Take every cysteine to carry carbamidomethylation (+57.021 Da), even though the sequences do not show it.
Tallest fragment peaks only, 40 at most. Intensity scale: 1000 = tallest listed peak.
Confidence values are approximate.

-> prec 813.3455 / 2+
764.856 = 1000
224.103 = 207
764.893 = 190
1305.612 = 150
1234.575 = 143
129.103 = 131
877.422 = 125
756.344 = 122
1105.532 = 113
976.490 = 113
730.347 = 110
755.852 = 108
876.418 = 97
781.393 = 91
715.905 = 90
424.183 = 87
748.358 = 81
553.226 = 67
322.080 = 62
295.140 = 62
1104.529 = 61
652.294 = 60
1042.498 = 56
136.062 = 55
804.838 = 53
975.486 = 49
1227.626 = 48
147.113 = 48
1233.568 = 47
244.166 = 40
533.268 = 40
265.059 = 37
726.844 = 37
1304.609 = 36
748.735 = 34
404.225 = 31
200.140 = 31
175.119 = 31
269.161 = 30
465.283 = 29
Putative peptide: S[+79.9663]PGAEEVQSQEQTR (99%)
Molecular formula: C61H101N20O30P
Precursor error: +2.1 ppm
Intensity explained: 30%
Bonds covered: 10 of 13
Source protein: Synaptotagmin-like protein 5 (SYTL5, Q8TDW5)
Residues: 147-160
Neutral mass: 1624.676 Da
Fragment matches: 175.119 is y1; 224.103 is b3-H3PO4; 265.059 is b2; 295.140 is b4-H3PO4; 322.080 is b3; 404.225 is y3; 424.183 is b5-H3PO4; 533.268 is y4; 553.226 is b6-H3PO4; 652.294 is b7-H3PO4; 730.347 is y6-H2O; 748.358 is y6; 804.838 is p-NH3++; 876.418 is y7; 975.486 is y8; 1104.529 is y9; 1233.568 is y10; 1304.609 is y11

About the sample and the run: The sample was obtained from Homo sapiens. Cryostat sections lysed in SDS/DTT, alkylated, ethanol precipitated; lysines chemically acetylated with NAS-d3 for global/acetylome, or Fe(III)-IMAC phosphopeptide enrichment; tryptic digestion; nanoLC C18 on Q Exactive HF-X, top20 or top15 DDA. For digestion, trypsin was used. Frag. method: HCD.